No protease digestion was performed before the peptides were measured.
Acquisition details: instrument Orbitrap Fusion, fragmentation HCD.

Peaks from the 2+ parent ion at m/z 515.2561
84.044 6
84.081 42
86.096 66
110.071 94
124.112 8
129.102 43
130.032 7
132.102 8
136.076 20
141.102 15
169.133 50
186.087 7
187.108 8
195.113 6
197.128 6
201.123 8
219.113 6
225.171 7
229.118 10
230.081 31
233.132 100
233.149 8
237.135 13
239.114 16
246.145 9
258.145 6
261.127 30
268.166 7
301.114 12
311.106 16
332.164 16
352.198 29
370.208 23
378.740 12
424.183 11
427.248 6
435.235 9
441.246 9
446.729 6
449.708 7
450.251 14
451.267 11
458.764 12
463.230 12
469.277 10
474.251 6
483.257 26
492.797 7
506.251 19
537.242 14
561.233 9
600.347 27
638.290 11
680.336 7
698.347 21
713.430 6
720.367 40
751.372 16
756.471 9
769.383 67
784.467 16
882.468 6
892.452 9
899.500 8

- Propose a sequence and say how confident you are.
  M(ox)IANDVHTL
P(correct): 99%

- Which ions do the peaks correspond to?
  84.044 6 ?
84.081 42 ?
86.096 66 immonium L/I
110.071 94 immonium H
124.112 8 ?
129.102 43 ?
130.032 7 ?
132.102 8 y1
136.076 20 ?
141.102 15 ?
169.133 50 ?
186.087 7 internal AN
187.108 8 ?
195.113 6 ?
197.128 6 b2-CH4SO
201.123 8 ?
219.113 6 ?
225.171 7 ?
229.118 10 ?
230.081 31 ?
233.132 100 a2
233.149 8 y2
237.135 13 internal VH
239.114 16 internal HT
246.145 9 ?
258.145 6 ?
261.127 30 b2
268.166 7 b3-CH4SO
301.114 12 internal AND
311.106 16 ?
332.164 16 b3
352.198 29 y3-H2O
370.208 23 y3
378.740 12 ?
424.183 11 ?
427.248 6 ?
435.235 9 ?
441.246 9 ?
446.729 6 ?
449.708 7 b8^2
450.251 14 ?
451.267 11 y4-H2O
458.764 12 ?
463.230 12 ?
469.277 10 y4
474.251 6 ?
483.257 26 precursor-CH4SO^2
492.797 7 ?
506.251 19 precursor-H2O^2
537.242 14 ?
561.233 9 b5
600.347 27 ?
638.290 11 ?
680.336 7 y6-H2O
698.347 21 y6
713.430 6 ?
720.367 40 ?
751.372 16 y7-H2O
756.471 9 ?
769.383 67 y7
784.467 16 ?
882.468 6 y8
892.452 9 ?
899.500 8 ?

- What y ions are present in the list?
  y1, y2, y3, y4, y6, y7 and y8.

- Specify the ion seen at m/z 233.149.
  The m/z 233.149 peak is y2, meaning the last 2 residues (TL), charge 1+.

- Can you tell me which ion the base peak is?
  That peak, m/z 233.132, is a2: the first 2 residues (MI), charge 1+, minus CO.